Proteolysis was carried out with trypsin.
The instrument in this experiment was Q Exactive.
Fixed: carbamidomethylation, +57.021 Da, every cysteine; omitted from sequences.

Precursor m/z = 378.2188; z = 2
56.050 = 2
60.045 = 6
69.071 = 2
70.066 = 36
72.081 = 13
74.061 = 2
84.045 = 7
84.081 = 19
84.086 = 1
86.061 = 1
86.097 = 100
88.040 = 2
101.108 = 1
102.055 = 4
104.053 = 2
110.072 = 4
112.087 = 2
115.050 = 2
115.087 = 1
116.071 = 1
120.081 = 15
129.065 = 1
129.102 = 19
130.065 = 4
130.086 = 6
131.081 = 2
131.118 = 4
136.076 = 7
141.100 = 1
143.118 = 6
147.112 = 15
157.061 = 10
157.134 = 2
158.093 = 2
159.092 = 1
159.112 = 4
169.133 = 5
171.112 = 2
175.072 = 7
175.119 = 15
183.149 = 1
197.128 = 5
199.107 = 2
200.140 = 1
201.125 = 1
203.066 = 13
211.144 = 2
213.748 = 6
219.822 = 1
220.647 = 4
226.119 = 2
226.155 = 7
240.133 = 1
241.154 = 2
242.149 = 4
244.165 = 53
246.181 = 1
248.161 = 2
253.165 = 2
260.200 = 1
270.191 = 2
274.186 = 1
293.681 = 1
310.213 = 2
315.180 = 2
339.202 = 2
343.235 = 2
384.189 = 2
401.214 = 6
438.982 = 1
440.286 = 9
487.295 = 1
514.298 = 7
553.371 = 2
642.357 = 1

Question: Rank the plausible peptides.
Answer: SDLPVPK - almost certain

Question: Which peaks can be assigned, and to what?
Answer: {"a1": 60.045, "imm. P": 70.066, "imm. V": 72.081, "imm. K-NH3": 84.081, "imm. L/I": 86.097, "imm. D": 88.040, "imm. K": 101.108, "y1-H2O": 129.102, "y1-NH3": 130.086, "y1": 147.112, "int PV-CO": 169.133, "a2": 175.072, "int LP-CO": 183.149, "int PV": 197.128, "b2": 203.066, "int LP": 211.144, "y4^2": 220.647, "y2-H2O": 226.155, "y2": 244.165, "int LPV": 310.213, "y3": 343.235, "y4": 440.286, "y5": 553.371}

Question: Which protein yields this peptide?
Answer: DNA replication licensing factor MCM4 (DPMN_179820, A0A9D4EHU2), residues 830 to 836.

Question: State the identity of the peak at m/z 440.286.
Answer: The peak at m/z 440.286 comes from y4, that is, the last 4 residues (PVPK), charge 1+.

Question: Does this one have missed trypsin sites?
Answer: Missed sites: 0.